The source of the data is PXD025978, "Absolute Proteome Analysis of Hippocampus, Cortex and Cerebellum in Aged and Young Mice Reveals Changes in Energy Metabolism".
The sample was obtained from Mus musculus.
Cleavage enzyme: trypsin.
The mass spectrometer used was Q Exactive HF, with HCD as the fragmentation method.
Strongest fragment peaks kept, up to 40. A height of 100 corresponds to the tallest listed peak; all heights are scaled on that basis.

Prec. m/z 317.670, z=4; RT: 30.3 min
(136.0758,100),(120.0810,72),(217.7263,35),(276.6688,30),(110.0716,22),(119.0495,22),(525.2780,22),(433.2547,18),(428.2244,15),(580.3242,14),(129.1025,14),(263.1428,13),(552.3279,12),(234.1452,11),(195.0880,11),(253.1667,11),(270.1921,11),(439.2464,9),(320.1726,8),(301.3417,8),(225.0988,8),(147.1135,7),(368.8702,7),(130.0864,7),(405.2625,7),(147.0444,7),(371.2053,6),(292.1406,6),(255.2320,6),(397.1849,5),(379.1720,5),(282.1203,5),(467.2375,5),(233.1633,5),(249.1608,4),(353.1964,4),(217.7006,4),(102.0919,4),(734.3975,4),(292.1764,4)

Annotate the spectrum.
Imm-Y: 136.0758
Imm-F: 120.0810
Imm-H: 110.0716
y(5): 525.2780
b(3): 433.2547
y(4): 428.2244
internal IRYF: 580.3242
y(1)-H2O: 129.1025
y(5)++: 263.1428
y(2): 234.1452
internal GH: 195.0880
internal IR: 270.1921
internal RY: 320.1726
internal HS: 225.0988
y(1): 147.1135
y(9)+++: 368.8702
y(1)-NH3: 130.0864
a(3): 405.2625
y(3): 371.2053
internal PGH: 292.1406
internal PGHS: 379.1720
internal GHS: 282.1203
internal RYF: 467.2375
a(2): 249.1608
y(3)-H2O: 353.1964
internal RY-CO: 292.1764

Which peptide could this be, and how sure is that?
YIRYFPGHSK
Confidence: near certain